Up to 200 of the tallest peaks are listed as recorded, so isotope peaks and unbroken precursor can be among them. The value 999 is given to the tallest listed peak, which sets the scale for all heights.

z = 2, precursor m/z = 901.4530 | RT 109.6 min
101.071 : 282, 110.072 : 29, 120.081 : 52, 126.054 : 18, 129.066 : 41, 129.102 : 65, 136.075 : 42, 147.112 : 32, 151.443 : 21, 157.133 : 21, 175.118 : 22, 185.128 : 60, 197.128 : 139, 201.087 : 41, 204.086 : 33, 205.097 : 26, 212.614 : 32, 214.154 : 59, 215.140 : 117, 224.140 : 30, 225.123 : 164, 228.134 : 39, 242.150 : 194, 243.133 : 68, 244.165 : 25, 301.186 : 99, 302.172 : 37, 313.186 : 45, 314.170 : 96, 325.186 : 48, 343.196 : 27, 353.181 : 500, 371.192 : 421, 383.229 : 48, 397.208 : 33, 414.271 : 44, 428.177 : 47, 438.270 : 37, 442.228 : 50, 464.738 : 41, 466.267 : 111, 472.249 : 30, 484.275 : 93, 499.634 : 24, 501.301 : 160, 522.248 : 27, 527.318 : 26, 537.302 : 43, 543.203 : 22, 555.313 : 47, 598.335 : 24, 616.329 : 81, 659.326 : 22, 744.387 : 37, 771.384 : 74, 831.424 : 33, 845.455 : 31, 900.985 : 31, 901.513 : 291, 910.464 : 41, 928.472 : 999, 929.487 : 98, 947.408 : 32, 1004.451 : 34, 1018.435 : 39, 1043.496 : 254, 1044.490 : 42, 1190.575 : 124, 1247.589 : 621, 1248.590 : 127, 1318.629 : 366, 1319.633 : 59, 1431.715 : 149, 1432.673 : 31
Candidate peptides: {"ELQLAGFDPSQDSLGPK": "99%"}
Error: +1.1 ppm; Share of listed intensity explained: 79%; Organism: Mus musculus; Observed mass: 1800.891 Da; Order not fixed by the main ion series: E1-L2
Peaks accounted for: 101.071 is imm Q; 120.081 is imm F; 129.066 is int. AG; 129.102 is y1-H2O+; 147.112 is y1+; 157.133 is int. LA-CO; 185.128 is int. LA; 205.097 is int. GF; 214.154 is int. LQ-CO; 215.140 is a2+; 225.123 is b2-H2O+; 242.150 is int. LQ; 243.133 is b2+; 244.165 is y2+; 301.186 is y3+; 313.186 is int. QLA; 343.196 is a3+; 353.181 is b3-H2O+; 371.192 is b3+; 414.271 is y4+; 428.177 is int. DPSQ; 464.738 is y9++; 466.267 is b4-H2O+; 484.275 is b4+; 501.301 is y5+; 522.248 is y10++; 527.318 is a5+; 537.302 is b5-H2O+; 555.313 is b5+; 616.329 is y6+; 744.387 is y7+; 771.384 is y15-H2O++; 831.424 is y8+; 910.464 is y9-H2O+; 928.472 is y9+; 1043.496 is y10+; 1190.575 is y11+; 1247.589 is y12+; 1248.590 is y12+ iso1; 1318.629 is y13+; 1319.633 is y13+ iso1; 1431.715 is y14+

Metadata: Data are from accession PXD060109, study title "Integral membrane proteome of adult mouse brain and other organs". The sample is from Mus musculus. Sample details: genotype: wild type; material: kidney; extract: integral membrane fraction (carbonate-extracted); time: adult. The peptides come from proteins digested with trypsin.